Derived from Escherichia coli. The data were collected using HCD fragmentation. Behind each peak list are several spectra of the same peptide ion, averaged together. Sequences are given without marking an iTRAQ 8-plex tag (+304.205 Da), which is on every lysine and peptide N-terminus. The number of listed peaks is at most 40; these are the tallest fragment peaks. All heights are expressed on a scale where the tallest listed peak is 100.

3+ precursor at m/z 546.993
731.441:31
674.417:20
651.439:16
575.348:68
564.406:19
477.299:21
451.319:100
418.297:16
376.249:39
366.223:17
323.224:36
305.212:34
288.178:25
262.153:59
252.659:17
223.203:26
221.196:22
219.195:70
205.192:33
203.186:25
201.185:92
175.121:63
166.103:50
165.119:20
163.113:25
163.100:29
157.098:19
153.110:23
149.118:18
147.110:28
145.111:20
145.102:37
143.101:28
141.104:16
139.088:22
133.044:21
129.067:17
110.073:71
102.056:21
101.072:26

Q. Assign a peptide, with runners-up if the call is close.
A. AQAVGAADSLK
Estimated confidence: very strong, 99%

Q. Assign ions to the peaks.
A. 451.32 y1, 564.41 y2, 651.44 y3, 376.25 b1, 575.35 b3, 674.42 b4, 731.44 b5, 101.07 immonium Q, 305.21 whole tag